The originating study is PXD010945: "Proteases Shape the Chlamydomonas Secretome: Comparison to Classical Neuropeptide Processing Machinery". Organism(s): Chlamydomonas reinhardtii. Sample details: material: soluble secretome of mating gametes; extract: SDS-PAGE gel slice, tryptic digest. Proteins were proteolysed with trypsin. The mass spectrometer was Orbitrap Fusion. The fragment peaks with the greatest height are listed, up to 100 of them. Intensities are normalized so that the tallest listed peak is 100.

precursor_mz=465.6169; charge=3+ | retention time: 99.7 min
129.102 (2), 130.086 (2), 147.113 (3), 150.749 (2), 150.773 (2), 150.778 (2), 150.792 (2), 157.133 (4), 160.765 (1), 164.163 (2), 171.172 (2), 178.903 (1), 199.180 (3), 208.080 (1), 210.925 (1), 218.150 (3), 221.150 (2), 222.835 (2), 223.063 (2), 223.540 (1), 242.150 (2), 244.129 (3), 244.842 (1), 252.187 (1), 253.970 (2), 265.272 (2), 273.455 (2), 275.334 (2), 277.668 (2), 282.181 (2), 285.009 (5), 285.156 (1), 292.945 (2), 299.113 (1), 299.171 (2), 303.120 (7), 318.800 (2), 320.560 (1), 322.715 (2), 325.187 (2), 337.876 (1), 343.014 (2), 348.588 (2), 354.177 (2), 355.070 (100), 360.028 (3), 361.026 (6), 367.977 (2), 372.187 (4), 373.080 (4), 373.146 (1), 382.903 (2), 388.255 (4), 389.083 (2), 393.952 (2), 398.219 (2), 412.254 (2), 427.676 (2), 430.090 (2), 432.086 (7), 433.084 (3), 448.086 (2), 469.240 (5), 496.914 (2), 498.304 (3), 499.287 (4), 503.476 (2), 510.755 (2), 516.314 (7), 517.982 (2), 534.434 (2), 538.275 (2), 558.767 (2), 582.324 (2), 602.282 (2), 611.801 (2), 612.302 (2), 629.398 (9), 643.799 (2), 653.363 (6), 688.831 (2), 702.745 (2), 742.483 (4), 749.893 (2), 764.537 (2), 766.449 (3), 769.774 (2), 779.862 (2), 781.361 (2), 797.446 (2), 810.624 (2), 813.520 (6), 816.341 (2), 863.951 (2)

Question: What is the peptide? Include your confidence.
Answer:
#1 DKQPLALLQGLAK (confidence 99%)

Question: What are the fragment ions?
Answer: 129.102 [y1-H2O], 130.086 [y1-NH3], 147.113 [y1], 218.150 [y2], 242.150 [int. GLA], 244.129 [b2], 282.181 [int. PLA], 299.171 [int. LQG], 354.177 [b3-H2O], 372.187 [b3], 388.255 [y4], 412.254 [int. LLQG], 469.240 [b4], 499.287 [y5-NH3], 516.314 [y5], 582.324 [b5], 629.398 [y6], 653.363 [b6], 742.483 [y7], 766.449 [b7], 813.520 [y8]

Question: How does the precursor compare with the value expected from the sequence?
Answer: Calculated m/z: 465.6170; error: -0.3 ppm.

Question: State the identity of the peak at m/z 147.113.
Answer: The peak at m/z 147.113 is the ion y1, which here means the last residue (K), charge 1+.

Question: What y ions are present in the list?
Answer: y1, y2, y4, y5, y6, y7 and y8.

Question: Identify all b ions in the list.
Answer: b2, b3, b4, b5, b6 and b7.